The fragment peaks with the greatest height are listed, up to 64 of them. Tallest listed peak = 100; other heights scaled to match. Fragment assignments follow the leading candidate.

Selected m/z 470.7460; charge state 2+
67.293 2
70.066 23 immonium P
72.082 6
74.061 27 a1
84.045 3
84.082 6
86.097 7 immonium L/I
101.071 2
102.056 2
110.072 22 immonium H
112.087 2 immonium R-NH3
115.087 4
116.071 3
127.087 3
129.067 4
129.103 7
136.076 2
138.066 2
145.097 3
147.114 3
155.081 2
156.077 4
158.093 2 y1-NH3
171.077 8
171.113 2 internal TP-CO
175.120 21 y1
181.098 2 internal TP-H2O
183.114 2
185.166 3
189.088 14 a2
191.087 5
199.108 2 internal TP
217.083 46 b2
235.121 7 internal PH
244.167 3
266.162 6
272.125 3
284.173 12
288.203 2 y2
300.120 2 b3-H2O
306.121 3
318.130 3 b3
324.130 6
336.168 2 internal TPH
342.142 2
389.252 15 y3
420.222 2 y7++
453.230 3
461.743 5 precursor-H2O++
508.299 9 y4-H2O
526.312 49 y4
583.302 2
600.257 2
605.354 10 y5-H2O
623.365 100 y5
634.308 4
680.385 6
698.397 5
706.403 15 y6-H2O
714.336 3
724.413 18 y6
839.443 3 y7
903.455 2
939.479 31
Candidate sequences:
1. TDTPHTLR	high, 99%
Formula: C39H65N13O14
Mass error: +0.1 ppm
Share of listed intensity explained: 71%
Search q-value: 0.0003
From protein: Maleylpyruvate isomerase family mycothiol-dependent enzyme (SRIMR7_34890, A0ABY3ZAZ9)
Residues: 166-173
Protein's organism: Streptomyces rimosus
Residues whose order the peaks leave open: none

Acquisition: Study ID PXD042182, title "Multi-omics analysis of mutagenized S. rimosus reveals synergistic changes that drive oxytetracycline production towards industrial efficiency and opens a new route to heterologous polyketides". The analysed material came from Streptomyces rimosus subsp. rimosus. Recorded for this sample: material: cells. Digestion was done with trypsin. Acquisition instrument: Q Exactive HF. Fragment m/z values are singly charged equivalents where a charge could be assigned, and as recorded otherwise.